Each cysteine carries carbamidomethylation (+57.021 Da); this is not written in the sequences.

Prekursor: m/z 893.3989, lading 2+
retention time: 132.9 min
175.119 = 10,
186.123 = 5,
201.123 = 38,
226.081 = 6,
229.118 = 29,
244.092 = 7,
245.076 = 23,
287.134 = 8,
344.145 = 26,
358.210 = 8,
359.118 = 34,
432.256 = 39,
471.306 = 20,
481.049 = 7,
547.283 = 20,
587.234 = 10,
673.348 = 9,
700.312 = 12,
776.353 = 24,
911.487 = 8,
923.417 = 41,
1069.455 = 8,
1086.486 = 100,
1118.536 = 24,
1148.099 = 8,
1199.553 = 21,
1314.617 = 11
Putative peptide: DLDENIYFNDDGSIR
Confidence: firm
Competing matches: nothing close
Modifications: none | Calculated mass: 1784.7853 Da | Mass error: -1.2 ppm | Matched intensity: 78% | Bond coverage: 9 of 14 | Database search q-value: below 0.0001 | Source protein: LPS-assembly protein LptD (lptD, Q9I5U2) | Location: 516-530 | Protein's organism: Pseudomonas aeruginosa | Residues the ladder does not order: D1-L2, E4-N5, N9-D10, G12-I14
Interpreted peaks: 175.12: y(1) +R | 432.26: y(4) +GSI | 547.28: y(5) +D | 776.35: y(7) +ND | 923.42: y(8) +F | 1086.49: y(9) +Y | 229.12: b(2) +DL | 344.15: b(3) +D | 587.23: b(5) +EN | 700.31: b(6) +I | 358.21: y(3)-17 | 1069.46: y(9)-17 | 201.12: a(2) | 226.08: internal EN-18 | 244.09: internal EN | 245.08: internal DE | 359.12: internal DEN

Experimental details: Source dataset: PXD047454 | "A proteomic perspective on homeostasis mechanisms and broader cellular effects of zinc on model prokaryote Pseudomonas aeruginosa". The material is from Pseudomonas aeruginosa PAO1. Recorded for this sample: material: cells; medium: M9 minimal medium; time: 16 h (mid-log phase). Protease used: trypsin. Acquisition instrument: Q Exactive.